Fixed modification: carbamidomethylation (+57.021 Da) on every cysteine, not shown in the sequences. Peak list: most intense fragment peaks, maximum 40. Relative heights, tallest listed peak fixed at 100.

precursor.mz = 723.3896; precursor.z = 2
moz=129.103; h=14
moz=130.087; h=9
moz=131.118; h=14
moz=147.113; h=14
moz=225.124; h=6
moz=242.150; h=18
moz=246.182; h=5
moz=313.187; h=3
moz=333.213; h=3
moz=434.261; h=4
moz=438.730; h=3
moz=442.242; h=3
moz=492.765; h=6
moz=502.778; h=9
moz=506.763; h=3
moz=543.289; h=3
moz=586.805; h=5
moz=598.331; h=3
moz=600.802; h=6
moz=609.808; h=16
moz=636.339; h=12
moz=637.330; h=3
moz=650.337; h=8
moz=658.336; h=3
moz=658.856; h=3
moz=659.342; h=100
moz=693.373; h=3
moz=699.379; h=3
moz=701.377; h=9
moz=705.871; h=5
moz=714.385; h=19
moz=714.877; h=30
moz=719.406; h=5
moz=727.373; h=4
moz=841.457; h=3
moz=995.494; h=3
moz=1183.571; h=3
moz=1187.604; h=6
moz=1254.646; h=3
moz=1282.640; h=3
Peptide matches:
1. LQAERERETSVK 0.99
Modified residues: none
Precursor error: +0.9 ppm
Intensity explained: 50%
Protein: LIM domain only 7 (Lmo7, A0AAQ4VMW3)
Location: 1416-1427
Organism: Mus musculus
Measured neutral mass: 1444.765 Da
Residues whose order the peaks leave open: L1-Q2
Peak assignments:
ion	m/z
y1	147.113
y2	246.182
y3	333.213
y4	434.261
y6	719.406
y8++	502.778
b2	242.150
b3	313.187
b5	598.331
b6	727.373
b7++	442.242
b8++	506.763
b10++	600.802
b11++	650.337
y1-H2O	129.103
y1-NH3	130.087
y10-NH3	1187.604
y11-NH3++	658.336
b2-NH3	225.124
b8-NH3	995.494
b10-NH3	1183.571
b11-NH3	1282.640
a6	699.379
p-H2O++	714.385
p-NH3++	714.877

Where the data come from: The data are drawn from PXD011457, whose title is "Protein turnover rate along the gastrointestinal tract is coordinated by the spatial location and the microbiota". The biological source of the sample is Mus musculus. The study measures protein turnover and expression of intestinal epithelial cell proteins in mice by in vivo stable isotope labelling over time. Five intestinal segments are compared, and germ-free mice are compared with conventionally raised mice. Sample details: fraction: SAX fraction pH 11. The enzyme used for digestion was trypsin. The data were collected using HCD fragmentation.